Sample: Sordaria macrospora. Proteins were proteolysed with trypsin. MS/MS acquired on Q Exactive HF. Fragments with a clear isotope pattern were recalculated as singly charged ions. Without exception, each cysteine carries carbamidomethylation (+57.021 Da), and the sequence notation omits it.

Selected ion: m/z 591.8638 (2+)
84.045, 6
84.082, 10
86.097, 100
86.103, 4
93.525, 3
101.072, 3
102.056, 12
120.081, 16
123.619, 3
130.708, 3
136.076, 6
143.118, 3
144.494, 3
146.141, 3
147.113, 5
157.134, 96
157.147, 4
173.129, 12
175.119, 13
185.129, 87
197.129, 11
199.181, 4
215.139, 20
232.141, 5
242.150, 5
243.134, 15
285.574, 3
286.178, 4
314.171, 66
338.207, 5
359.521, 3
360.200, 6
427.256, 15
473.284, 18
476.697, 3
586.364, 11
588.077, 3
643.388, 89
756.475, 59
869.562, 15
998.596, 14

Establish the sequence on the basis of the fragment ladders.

In neutral form, the 2+ precursor at m/z 591.8638 has a mass of 1181.713 Da.

y ladder, starting at 19.018 for water plus a proton, read from the C-terminus:
y1 175.119: +156.101 = R
y2 232.141: +57.022 = G
y3 360.200: +128.059 = Q
y4 473.284: +113.084 = L/I
y5 586.364: +113.080 = L/I
y6 643.388: +57.024 = G
y7 756.475: +113.087 = L/I
y8 869.562: +113.087 = L/I
y9 998.596: +129.034 = E
The gap from the last y ion to the whole peptide (MH+) is 184.12, which corresponds to a gap that could be A + L/I

Reading the b ions from the N-terminus, with a proton (1.007) as the start:
b2 185.129: +184.122 = a gap that could be A + L/I
b3 314.171: +129.042 = E
b4 427.256: +113.085 = L/I

Result: {184.122}ELLGLLQGR, incomplete where a mass is shown. Read L as L or I.

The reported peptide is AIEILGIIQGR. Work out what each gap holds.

184.122: AI, 184.121 by calculation
Its calculated mass is 1181.713 Da, and the precursor gives 1181.713.

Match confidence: 0.99
Peak annotations:
| m/z | ion |
|---|---|
| 86.097 | imm. L/I |
| 157.134 | a(2) |
| 643.388 | y(6) |
| 185.129 | b(2) |
| 314.171 | b(3) |
| 756.475 | y(7) |
| 215.139 | int(IE-CO) |
| 473.284 | y(4) |
| 243.134 | int(IE) |
| 869.562 | y(8) |
| 427.256 | b(4) |
| 998.596 | y(9) |
| 175.119 | y(1) |
| 102.056 | imm. E |
| 586.364 | y(5) |
| 84.045 | imm. E-H2O |
| 360.200 | y(3) |
| 232.141 | y(2) |
| 242.150 | int(IQ) |
| 286.178 | a(3) |
| 101.072 | imm. Q |